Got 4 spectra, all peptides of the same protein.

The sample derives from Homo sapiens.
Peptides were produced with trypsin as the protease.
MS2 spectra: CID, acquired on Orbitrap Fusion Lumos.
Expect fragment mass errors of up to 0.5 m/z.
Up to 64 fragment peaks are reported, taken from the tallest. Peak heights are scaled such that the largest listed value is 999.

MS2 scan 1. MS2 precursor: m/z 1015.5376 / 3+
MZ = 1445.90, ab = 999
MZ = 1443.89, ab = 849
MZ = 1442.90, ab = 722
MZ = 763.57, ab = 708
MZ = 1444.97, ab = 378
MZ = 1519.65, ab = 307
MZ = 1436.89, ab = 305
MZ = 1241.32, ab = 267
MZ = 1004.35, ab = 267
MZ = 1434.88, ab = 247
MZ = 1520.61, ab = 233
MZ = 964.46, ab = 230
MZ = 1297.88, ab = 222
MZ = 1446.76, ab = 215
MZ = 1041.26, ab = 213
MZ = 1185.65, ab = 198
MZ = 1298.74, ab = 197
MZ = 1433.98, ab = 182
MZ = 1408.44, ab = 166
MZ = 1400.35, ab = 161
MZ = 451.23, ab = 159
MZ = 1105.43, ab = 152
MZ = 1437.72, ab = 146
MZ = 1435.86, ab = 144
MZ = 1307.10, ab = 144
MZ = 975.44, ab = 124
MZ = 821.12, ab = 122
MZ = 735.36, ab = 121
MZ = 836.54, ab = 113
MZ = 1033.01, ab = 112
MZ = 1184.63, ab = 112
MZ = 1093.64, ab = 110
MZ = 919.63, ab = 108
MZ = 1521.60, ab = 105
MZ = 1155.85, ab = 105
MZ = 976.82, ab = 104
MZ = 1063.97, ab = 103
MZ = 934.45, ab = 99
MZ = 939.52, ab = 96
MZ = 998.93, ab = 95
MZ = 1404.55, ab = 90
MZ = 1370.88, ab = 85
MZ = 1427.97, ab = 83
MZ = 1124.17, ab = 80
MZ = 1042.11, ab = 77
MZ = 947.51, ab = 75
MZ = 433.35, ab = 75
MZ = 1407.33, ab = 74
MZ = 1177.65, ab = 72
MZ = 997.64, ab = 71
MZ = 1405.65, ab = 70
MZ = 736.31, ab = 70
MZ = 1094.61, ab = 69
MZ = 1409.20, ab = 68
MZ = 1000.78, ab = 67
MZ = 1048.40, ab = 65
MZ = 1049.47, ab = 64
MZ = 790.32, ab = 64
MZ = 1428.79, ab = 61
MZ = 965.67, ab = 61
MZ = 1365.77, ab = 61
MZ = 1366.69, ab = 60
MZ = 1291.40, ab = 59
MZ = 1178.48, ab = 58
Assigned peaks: y(1) (451.23), y(4) (735.36), y(5) (836.54), y(6) (964.46), y(7) (1093.64), y(8)(2+) (763.57), y(9)(2+) (821.12), y(11)(2+) (934.45), y(12)(2+) (998.93), y(13)(2+) (1063.97), y(17)(2+) (1307.10), b(4) (790.32), b(6) (1048.40), b(7) (1177.65), b(8) (1291.40), b(9) (1404.55), b(10) (1519.65), b(11)(2+) (976.82), b(12)(2+) (1041.26), b(13)(2+) (1105.43), b(14)(2+) (1155.85), b(16)(2+) (1241.32), y(6)-17 (947.51), b(17)(2+) or y(17)-18(2+) (1297.88), y(4) iso1 (736.31), y(7) iso1 (1094.61), b(7) iso1 (1178.48), b(9) iso1 (1405.65), b(10) iso1 (1520.61)
Proposed peptide: (tmtpro)-QNENEEENLDK(tmtpro)EQTGNLK(tmtpro), confident

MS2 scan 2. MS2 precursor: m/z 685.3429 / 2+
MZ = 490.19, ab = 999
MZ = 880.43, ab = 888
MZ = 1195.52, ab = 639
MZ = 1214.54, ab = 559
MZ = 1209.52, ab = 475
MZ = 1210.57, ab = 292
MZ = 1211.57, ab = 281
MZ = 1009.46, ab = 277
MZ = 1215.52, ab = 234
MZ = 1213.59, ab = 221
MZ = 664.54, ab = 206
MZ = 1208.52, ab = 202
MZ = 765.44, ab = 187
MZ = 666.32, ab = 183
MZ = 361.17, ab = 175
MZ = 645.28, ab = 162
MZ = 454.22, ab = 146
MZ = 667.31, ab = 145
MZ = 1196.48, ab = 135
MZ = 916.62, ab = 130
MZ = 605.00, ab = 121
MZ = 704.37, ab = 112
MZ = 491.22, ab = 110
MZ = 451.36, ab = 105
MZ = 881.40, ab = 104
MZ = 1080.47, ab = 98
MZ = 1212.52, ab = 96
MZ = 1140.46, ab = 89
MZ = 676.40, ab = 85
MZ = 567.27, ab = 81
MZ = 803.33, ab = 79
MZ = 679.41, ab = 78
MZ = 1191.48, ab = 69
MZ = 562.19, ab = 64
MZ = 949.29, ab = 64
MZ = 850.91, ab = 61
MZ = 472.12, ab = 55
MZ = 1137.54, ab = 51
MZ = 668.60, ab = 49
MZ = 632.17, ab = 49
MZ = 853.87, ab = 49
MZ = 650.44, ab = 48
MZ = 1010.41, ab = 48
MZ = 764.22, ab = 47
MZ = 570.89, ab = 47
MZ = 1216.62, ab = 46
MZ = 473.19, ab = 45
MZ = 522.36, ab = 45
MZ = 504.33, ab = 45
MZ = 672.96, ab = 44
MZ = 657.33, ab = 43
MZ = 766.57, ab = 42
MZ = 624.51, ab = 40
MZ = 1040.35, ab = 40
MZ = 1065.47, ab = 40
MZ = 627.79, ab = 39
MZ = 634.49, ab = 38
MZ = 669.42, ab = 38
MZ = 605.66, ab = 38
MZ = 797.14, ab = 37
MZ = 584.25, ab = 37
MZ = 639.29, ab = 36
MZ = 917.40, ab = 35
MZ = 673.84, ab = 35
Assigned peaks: y(3) (361.17), y(4) (490.19), y(6) (704.37), y(7) (803.33), b(1) (454.22), b(2) (567.27), b(3) (666.32), b(4) (765.44), b(5) (880.43), b(6) (1009.46), b(7) (1080.47), b(8) (1195.52), y(4)-18 (472.12), precursor-18(2+) (676.40), y(4) iso1 (491.22), b(4) iso1 (766.57), b(5) iso1 (881.40), b(6) iso1 (1010.41), b(8) iso1 (1196.48)
Proposed peptide: (tmtpro)-C(mmts)LVVDEADR, confident

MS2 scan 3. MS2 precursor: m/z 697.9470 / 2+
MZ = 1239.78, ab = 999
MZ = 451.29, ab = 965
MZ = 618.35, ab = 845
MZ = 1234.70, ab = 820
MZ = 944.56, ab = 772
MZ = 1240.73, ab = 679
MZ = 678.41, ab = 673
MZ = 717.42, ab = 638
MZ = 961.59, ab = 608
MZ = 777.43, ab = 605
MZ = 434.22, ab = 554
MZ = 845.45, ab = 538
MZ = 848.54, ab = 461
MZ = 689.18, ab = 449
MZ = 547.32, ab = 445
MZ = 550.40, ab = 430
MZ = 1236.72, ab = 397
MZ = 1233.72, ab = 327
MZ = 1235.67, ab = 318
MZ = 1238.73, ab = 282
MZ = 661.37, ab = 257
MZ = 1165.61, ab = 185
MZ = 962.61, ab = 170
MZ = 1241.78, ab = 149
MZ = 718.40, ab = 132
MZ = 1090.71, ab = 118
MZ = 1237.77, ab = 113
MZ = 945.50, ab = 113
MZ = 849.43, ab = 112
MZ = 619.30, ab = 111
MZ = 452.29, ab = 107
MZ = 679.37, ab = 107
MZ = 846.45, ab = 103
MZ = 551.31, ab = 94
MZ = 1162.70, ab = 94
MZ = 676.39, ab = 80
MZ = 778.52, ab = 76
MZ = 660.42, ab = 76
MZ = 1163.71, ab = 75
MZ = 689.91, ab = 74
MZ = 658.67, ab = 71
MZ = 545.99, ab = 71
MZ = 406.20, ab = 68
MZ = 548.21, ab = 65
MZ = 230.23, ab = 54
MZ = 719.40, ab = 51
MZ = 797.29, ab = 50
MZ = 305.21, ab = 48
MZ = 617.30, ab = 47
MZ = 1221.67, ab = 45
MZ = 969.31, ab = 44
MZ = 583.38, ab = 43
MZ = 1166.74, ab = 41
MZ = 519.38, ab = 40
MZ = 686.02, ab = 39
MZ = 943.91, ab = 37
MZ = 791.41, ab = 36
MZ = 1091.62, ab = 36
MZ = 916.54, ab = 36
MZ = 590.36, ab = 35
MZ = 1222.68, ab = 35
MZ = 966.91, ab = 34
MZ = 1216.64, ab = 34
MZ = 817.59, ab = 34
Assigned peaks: y(1) (451.29), y(2) (550.40), y(3) (678.41), y(4) (777.43), y(5) (848.54), y(6) (961.59), b(1) (434.22), b(2) (547.32), b(3) (618.35), b(4) (717.42), b(5) (845.45), b(6) (944.56), y(3)-18 (660.42), y(3)-17 (661.37), a(1) (406.20), a(2) (519.38), a(3) (590.36), a(6) (916.54), precursor-18(2+) (689.18), y(1) iso1 (452.29), b(2) iso1 (548.21), y(2) iso1 (551.31), b(3) iso1 (619.30), y(3) iso1 (679.37), b(4) iso1 (718.40), y(4) iso1 (778.52), b(5) iso1 (846.45), y(5) iso1 (849.43), b(6) iso1 (945.50), y(6) iso1 (962.61)
Proposed peptide: (tmtpro)-ELAVQVK(tmtpro), confident

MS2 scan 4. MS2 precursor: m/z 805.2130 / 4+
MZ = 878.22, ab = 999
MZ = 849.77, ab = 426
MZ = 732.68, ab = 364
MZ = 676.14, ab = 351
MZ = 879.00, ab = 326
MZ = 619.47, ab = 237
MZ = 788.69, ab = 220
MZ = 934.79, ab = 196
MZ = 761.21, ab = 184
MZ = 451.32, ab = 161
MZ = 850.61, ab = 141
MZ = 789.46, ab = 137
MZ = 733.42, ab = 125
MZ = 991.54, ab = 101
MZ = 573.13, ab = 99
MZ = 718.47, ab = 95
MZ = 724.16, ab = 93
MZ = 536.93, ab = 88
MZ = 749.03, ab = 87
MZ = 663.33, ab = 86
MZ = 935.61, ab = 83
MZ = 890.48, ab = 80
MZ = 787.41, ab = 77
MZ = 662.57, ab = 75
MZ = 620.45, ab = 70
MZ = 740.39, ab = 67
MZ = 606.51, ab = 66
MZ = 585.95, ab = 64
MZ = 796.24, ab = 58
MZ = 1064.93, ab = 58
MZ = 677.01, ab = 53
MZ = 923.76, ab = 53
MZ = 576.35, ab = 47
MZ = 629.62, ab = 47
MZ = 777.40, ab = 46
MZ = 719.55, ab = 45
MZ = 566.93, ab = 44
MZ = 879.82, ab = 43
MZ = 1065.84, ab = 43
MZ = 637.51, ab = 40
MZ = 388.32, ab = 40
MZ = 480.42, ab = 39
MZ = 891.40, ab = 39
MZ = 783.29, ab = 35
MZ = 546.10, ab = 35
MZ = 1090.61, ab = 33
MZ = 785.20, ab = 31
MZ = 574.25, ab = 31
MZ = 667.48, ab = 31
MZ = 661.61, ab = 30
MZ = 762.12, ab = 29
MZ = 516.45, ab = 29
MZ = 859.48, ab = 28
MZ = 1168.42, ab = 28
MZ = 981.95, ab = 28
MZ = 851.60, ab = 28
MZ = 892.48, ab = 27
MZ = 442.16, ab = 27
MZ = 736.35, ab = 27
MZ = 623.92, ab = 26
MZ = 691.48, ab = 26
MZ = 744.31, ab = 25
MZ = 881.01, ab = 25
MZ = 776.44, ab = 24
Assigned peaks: y(1) (451.32), y(4)(2+) (573.13), y(9)(2+) (849.77), y(10)(2+) (878.22), y(11)(2+) (934.79), y(12)(2+) (991.54), b(5) (777.40), b(6) (890.48), b(8) (1090.61), b(9)(2+) (619.47), b(10)(2+) (676.14), b(11)(2+) (732.68), b(12)(2+) (761.21), b(6) iso1 (891.40)
Proposed peptide: (tmtpro)-ATNEGLSLM(ox)LIGPEDVINFK(tmtpro)K(tmtpro), confident

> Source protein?
ATP-dependent RNA helicase DDX24 (DDX24, Q9GZR7).

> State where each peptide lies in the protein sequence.
QNENEEENLDKEQTGNLK (353-370), ELAVQVK (398-404), CLVVDEADR (467-475), ATNEGLSLMLIGPEDVINFKK (681-701).

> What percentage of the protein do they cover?
55 of the 859 residues, or 6%.